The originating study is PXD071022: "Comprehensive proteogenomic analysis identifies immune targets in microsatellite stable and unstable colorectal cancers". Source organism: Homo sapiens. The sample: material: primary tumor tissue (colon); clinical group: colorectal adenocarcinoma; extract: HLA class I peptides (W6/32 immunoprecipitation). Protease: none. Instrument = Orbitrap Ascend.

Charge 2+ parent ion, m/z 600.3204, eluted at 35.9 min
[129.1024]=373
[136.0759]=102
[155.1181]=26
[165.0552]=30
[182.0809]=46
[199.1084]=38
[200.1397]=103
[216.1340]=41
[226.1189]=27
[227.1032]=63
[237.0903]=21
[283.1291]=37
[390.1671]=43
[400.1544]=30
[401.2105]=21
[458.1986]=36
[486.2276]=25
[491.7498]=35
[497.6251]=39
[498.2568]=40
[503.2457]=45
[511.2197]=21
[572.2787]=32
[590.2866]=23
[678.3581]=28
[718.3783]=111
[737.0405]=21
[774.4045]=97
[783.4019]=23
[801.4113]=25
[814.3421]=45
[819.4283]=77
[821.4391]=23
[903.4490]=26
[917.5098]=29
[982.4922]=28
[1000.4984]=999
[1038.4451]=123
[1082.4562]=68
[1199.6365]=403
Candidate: AKPEYISKTY
Estimated probability: 99%
Chemical formula: C56H86N12O17
Calculated mass: 1198.6234 Da
Precursor error: +2.4 ppm
Protein's organism: Homo sapiens
Precursor neutral mass: 1198.626 Da
Order not fixed by the main ion series: A1-K2, Y5-I6, S7-K8
Identified fragments: 136.0759 -> imm. Y, 182.0809 -> y1, 199.1084 -> internal PE-CO, 200.1397 -> b2, 216.1340 -> internal SK, 227.1032 -> internal PE, 283.1291 -> y2, 390.1671 -> internal PEY, 491.7498 -> y8-H2O²⁺, 498.2568 -> y4, 590.2866 -> internal PEYIS, 718.3783 -> internal PEYISK, 774.4045 -> y6, 903.4490 -> y7, 917.5098 -> b8, 982.4922 -> y8-H2O, 1000.4984 -> y8, 1199.6365 -> precursor